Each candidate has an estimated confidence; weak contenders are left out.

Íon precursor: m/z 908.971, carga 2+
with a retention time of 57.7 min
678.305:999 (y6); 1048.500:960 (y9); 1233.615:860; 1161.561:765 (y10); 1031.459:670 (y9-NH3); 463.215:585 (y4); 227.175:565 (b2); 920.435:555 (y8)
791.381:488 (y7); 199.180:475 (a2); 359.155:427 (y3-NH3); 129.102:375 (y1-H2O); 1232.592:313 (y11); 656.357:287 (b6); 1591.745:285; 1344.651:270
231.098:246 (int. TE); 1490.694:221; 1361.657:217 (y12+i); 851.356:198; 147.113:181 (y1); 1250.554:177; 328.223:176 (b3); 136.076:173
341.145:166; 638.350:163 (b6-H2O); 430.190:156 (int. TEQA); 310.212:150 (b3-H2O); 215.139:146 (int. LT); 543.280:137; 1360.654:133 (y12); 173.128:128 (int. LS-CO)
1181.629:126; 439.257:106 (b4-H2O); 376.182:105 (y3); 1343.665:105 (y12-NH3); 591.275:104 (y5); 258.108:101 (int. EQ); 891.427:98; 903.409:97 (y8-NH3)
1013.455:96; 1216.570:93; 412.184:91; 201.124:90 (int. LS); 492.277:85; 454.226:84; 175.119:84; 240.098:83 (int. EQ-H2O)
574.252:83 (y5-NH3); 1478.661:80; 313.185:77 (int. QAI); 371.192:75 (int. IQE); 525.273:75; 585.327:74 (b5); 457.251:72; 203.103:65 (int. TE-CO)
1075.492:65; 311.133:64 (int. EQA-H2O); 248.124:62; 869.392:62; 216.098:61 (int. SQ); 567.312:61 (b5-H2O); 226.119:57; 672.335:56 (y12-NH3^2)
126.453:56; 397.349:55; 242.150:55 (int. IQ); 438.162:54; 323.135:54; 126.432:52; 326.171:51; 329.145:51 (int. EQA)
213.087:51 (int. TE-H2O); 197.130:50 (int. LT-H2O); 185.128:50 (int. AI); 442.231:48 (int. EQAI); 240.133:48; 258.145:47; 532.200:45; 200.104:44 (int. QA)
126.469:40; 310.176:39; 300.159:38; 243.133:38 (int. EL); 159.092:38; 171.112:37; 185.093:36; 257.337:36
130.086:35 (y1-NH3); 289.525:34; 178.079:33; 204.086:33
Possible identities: {"LLTEQAIQELSQSNDK": "high"}
PTMs: none | Molecular formula: C76H129N21O30 | Calculated mass: 1815.9214 Da | Explained intensity: 71% | Backbone bonds with an ion: 13 of 15 | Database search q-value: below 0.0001 | Protein: BHLH domain-containing protein (SMACR_01954, A0A8S8ZGN2) | Position in protein: 252-267 | Precursor neutral mass: 1815.927 Da | Order not fixed by the main ion series: N14-D15

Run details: Species of origin: Sordaria macrospora. Sample details: strain: R19027 (wild type); genotype: wild type; genome: PRJNA391581; material: mycelium; time: 7 days; medium: BMM liquid medium; method: trypsin digestion, pH 8. Enzyme: trypsin.